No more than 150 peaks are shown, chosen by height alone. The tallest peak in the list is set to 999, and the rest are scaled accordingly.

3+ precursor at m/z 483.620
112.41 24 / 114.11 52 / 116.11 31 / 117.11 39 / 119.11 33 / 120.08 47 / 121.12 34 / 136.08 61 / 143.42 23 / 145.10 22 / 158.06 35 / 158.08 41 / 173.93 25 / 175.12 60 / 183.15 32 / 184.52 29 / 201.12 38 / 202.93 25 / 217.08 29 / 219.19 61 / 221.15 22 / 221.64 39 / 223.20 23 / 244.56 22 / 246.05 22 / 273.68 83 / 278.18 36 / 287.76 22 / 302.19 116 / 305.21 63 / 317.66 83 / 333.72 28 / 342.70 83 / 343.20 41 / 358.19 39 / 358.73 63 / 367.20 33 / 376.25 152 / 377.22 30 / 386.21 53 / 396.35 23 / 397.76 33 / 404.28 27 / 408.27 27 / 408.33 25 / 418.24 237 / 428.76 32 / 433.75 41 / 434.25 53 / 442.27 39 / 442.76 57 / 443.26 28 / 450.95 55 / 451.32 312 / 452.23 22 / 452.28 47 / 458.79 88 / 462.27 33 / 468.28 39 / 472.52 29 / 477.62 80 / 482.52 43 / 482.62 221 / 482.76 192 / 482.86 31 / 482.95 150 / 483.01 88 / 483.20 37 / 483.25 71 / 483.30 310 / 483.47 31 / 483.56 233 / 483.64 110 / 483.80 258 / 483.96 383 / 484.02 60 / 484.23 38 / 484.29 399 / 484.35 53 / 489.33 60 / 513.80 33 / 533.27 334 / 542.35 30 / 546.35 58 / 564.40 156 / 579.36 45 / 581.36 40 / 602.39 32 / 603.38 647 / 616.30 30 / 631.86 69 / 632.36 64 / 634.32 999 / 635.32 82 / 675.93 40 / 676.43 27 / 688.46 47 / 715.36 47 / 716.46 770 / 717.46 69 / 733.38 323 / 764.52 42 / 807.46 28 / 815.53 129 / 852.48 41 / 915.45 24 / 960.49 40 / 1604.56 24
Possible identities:
  (itraq8)-AIGGLVTDGSVR, very high, 99%
Mods: an iTRAQ 8-plex tag on the N-terminus | Formula: C55[13C]7H109N18[15N]O20 | Calculated mass: 1447.8301 Da | Bond coverage: 9 of 11 | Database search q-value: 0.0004 | Stretches of unproven order: G9-V11
Fragment matches:
y_1	175.12
y_4	418.24
y_5	533.27
y_6	634.32
y_6++	317.66
y_7	733.38
y_7++	367.20
b_1	376.25
b_2	489.33
b_3	546.35
b_4	603.38
b_5	716.46
b_6	815.53
y_6-H2O	616.30
y_7-H2O++	358.19
a_5	688.46
p-H2O+++	477.62
int. VT	201.12
int. TD	217.08
cleaved tag	305.21
reporter ion	114.11
reporter ion	116.11
reporter ion	117.11
reporter ion	119.11
reporter ion	121.12
y_6 M+1	635.32
b_5 M+1	717.46

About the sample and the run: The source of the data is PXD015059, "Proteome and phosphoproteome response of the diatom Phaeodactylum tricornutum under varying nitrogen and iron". The sample is from Phaeodactylum tricornutum. Sample details: material: cells. Protease used: trypsin. The mass spectrometer was LTQ Orbitrap Velos.